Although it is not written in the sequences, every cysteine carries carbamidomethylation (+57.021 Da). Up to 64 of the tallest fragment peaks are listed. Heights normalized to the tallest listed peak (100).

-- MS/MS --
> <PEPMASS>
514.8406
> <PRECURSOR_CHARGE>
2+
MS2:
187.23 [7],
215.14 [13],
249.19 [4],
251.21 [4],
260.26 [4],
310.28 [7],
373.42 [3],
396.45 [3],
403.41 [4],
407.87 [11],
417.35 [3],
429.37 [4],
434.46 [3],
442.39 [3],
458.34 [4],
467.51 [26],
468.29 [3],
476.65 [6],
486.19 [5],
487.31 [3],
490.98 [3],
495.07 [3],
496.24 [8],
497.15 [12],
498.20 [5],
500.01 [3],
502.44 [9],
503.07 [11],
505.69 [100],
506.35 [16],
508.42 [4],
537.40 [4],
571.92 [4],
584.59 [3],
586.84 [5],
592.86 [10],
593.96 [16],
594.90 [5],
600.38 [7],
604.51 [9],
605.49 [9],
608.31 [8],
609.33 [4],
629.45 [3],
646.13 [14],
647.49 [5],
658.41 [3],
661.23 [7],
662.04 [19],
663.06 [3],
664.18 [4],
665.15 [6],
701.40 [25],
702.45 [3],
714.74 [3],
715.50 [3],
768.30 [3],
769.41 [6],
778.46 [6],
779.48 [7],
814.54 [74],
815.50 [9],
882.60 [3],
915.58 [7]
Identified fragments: 260.26 (y2), 373.42 (y3), 600.38 (y5), 701.40 (y6), 814.54 (y7), 407.87 (y7^2+), 915.58 (y8), 458.34 (y8^2+), 215.14 (b2), 429.37 (b4), 769.41 (b7), 882.60 (b8), 310.28 (b3-H2O), 187.23 (a2), 505.69 (prec-H2O^2+), 702.45 (y6 iso1), 815.50 (y7 iso1)
Sequence: LTLTNLLLK
P(correct): 99%
Mods: none
Elemental formula: C48H89N11O13
Mass error: +2.4 ppm
Explained intensity: 48%
Backbone bonds with an ion: 7 of 8
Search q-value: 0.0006
Neutral mass: 1027.667 Da
Order not shown by the fragments: N5-L6

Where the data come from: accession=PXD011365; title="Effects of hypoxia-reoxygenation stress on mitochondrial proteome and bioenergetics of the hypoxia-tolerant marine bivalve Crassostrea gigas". Sample from Magallana gigas. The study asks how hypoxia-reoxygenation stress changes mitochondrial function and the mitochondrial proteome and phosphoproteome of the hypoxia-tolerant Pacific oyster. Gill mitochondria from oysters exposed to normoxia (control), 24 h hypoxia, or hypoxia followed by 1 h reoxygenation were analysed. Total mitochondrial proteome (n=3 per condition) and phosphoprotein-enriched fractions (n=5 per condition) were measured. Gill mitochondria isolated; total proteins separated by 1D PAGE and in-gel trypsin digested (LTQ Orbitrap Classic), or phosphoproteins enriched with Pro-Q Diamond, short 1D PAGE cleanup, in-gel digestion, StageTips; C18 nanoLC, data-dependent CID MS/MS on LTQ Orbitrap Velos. Sample conditions: material: gill mitochondria; extract: phosphoprotein-enriched mitochondrial proteins. The protease used was trypsin. The fragment scans are low resolution (about ±0.5 m/z).